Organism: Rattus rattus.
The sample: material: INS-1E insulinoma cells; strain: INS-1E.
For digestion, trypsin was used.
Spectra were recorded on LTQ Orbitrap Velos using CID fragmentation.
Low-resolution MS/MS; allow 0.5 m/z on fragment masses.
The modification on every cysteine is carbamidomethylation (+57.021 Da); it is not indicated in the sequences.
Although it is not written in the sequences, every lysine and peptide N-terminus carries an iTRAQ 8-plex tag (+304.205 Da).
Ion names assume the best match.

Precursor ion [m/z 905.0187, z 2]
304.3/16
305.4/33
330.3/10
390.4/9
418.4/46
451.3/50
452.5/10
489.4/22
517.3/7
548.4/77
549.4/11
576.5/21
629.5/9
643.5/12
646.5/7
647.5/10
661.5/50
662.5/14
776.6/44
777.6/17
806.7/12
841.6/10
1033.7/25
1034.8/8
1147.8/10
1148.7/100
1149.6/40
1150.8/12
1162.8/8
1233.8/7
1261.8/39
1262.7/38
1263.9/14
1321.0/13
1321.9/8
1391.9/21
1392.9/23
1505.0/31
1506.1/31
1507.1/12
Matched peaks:
mz,ion
390.4,a1
418.4,b1
451.3,y1
452.5,y1 isotope
489.4,b2
517.3,y6^2+
548.4,y2 or a3
576.5,b3
629.5,b4-18
643.5,y3-18
647.5,b4
661.5,y3
662.5,y3 isotope
776.6,y4 or b5
1033.7,y6
1034.8,y6 isotope
1148.7,b8
1149.6,b8 isotope
1162.8,y7
1261.8,b9
1262.7,b9 isotope
1321.0,y9
1321.9,y9 isotope
1391.9,y10
1392.9,y10 isotope
Proposed peptide: LASAEEQDLPK (probable)
Modifications: only the fixed ones
Error: +4.8 ppm
Bonds covered: 8 of 10
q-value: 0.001
From protein: Phosphoacetylglucosamine mutase (Pgm3, A6I1U8)
Residues: 94-104
Precursor neutral mass: 1808.023 Da